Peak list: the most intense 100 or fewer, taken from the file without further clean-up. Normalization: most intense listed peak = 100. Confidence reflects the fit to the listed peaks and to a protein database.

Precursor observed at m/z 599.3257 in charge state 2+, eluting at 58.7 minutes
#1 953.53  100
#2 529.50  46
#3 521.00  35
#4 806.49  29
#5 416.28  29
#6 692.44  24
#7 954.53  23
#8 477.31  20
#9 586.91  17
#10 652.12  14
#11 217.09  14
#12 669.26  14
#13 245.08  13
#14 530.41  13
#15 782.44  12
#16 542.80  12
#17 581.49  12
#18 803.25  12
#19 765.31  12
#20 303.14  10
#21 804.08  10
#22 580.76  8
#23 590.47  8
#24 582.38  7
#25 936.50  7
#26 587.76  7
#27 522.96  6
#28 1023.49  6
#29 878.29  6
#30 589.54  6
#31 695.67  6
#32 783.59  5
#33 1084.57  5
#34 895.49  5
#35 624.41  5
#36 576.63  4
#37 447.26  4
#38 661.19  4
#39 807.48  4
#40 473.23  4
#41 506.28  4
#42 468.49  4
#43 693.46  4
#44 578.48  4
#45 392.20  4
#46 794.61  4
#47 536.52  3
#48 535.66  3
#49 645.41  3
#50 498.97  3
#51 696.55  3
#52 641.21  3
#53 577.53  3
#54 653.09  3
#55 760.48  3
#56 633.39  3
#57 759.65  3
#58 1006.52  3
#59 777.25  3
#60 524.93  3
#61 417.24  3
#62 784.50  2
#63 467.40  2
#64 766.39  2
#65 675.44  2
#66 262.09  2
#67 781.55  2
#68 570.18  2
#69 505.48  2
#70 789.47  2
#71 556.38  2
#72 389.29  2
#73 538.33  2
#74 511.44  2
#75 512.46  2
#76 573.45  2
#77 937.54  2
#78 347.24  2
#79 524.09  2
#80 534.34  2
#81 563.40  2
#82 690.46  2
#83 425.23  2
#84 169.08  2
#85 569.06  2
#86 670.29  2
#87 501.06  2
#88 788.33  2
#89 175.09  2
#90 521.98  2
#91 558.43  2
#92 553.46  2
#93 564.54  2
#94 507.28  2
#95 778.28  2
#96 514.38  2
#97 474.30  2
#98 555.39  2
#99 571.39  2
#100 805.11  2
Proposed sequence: IMFNYIIQR
ID confidence: 99%
Modifications: none | Formula: C56H88N14O13S | Precursor error: -0.6 ppm | Explained intensity: 59% | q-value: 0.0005
Peak identities: 175.09: y1, 303.14: y2, 416.28: y3, 529.50: y4, 692.44: y5, 806.49: y6, 953.53: y7, 477.31: y7++, 1084.57: y8, 542.80: y8++, 245.08: b2, 392.20: b3, 506.28: b4, 669.26: b5, 782.44: b6, 895.49: b7, 1023.49: b8, 675.44: y5-NH3, 789.47: y6-NH3, 936.50: y7-NH3, 765.31: b6-NH3, 1006.52: b8-NH3, 217.09: a2, 417.24: y3 M+1, 530.41: y4 M+1, 670.29: b5 M+1, 693.46: y5 M+1, 766.39: b6-NH3 M+1, 783.59: b6 M+1, 807.48: y6 M+1, 937.54: y7-NH3 M+1, 954.53: y7 M+1

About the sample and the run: The protease here was trypsin. Instrument: LTQ Orbitrap Velos, CID. Expect fragment mass errors of up to 0.5 m/z.